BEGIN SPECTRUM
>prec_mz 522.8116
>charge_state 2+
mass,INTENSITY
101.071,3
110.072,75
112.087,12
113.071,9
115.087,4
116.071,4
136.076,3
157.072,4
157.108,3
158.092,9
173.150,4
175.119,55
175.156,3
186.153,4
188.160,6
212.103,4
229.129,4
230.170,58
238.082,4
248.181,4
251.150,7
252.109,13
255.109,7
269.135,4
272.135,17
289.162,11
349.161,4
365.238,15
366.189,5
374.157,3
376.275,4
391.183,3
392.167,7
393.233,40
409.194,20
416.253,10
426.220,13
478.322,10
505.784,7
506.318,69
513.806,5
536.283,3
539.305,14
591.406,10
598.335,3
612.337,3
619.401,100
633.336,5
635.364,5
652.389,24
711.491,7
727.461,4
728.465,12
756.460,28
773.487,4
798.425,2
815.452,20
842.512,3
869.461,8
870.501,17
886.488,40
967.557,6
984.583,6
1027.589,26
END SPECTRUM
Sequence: (tmt)-YLHLGGR
Conf.: 20%
Next best: (tmt)-YHLLGGR [10%]
The order of two neighbouring residues is in doubt.
Neutral mass: 1043.609 Da
Peak identities (best match): Imm-H 110.07, Imm-R-NH3 112.09, Imm-Y 136.08, y1-H2O 157.11, y1-NH3 158.09, y1 175.12, tag ion 230.17, internal-LH 251.15, y3-NH3 272.14, y3 289.16, a1 365.24, b1 393.23, a2 478.32, b2 506.32, parent-H2O^2+ 513.81, y5 539.31, y6-NH3 635.36, y6 652.39, a4 728.47, b4 756.46, a6 842.51, b6 870.50

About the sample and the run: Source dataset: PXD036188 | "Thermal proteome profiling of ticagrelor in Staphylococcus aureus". The sample analysed here came from Staphylococcus aureus. Experimental condition: tmt mix: ticagrelor doses and temperatures (2D thermal proteome profiling). The proteins had been digested by trypsin. Data acquired on Q Exactive.